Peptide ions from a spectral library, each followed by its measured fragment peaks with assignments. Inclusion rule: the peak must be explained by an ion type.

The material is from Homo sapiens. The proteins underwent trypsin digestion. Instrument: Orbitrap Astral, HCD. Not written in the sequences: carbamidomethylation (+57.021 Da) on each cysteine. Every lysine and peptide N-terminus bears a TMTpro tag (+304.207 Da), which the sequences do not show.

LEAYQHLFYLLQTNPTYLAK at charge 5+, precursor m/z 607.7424
110.070  317 imm. H
136.075  945 imm. Y
451.318  721 y1
522.355  755 y2
523.780  434 b6++
580.323  999 b7++
635.435  245 y3
653.861  447 b8++
735.386  177 b9++
735.892  277 b9++ 13C
798.499  317 y4
909.500  329 b5
963.020  236 b13++
1011.542  208 b14-NH3++
Confidence in the match: very strong

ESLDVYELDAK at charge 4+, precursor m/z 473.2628
136.075  999 imm. Y
187.108  93 internal-DV-CO
215.103  88 internal-DV
229.119  91 internal-LD
261.680  58 y2++
265.118  241 internal-YE-CO
293.113  365 internal-YE
305.216  111 tag ion
378.164  121 internal-DVY
392.179  68 internal-VYE
406.260  87 a1
434.255  258 b1
451.320  812 y1
503.278  153 b2-H2O
521.289  669 b2
522.358  281 y2
619.377  116 y3-H2O
634.373  174 b3
637.383  249 y3
732.457  70 y4-H2O
749.397  809 b4
750.467  159 y4
848.467  370 b5
Confidence in the match: very strong